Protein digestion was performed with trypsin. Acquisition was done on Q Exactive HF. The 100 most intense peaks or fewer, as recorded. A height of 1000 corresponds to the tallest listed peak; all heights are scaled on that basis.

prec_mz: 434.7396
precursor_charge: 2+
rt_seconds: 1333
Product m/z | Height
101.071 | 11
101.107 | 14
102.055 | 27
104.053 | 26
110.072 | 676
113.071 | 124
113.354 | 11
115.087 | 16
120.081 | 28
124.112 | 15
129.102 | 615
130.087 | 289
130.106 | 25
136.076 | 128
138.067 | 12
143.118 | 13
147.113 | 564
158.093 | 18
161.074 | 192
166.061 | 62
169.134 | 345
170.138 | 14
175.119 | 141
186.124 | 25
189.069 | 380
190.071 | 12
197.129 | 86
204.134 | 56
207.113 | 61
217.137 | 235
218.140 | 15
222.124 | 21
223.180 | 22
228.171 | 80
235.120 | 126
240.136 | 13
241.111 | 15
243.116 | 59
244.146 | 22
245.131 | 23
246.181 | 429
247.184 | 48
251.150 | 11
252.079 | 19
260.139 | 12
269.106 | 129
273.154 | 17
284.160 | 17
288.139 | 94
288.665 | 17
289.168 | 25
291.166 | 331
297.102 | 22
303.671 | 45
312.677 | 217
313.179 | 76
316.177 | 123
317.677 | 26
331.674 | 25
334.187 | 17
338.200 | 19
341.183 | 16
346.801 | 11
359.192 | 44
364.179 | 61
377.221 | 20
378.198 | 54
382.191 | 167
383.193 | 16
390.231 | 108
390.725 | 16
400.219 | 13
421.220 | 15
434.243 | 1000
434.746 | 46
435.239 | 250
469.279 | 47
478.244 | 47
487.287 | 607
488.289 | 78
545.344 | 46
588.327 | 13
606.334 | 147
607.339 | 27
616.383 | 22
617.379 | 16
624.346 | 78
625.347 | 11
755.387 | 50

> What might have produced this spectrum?
IMHPVSGK
Assignment confidence: 0.99

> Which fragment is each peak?
101.107 = imm. K; 104.053 = imm. M; 110.072 = imm. H; 129.102 = y1-H2O; 130.087 = y1-NH3; 130.106 = y1-H2O iso1; 147.113 = y1; 169.134 = int(PV-CO); 170.138 = int(PV-CO) iso1; 186.124 = y2-H2O; 197.129 = int(PV); 204.134 = y2; 217.137 = a2; 218.140 = a2 iso1; 235.120 = int(HP); 241.111 = int(MH-CO); 244.146 = y5(2+); 245.131 = b2; 269.106 = int(MH); 273.154 = y3-H2O; 284.160 = int(PVS); 291.166 = y3; 303.671 = y6-H2O(2+); 312.677 = y6(2+); 313.179 = y6(2+) iso1; 334.187 = int(HPV); 341.183 = int(PVSG); 364.179 = b3-H2O; 378.198 = y7(2+); 382.191 = b3; 383.193 = b3 iso1; 390.231 = y4; 421.220 = int(HPVS); 469.279 = y5-H2O; 487.287 = y5; 488.289 = y5 iso1; 606.334 = y6-H2O; 607.339 = y6-H2O iso1; 624.346 = y6; 625.347 = y6 iso1; 755.387 = y7

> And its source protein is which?
ADP-ribose pyrophosphatase, mitochondrial (NUDT9, Q9BW91), residues 187 to 194.

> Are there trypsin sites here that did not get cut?
No missed cleavages.

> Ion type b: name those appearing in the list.
b2 and b3.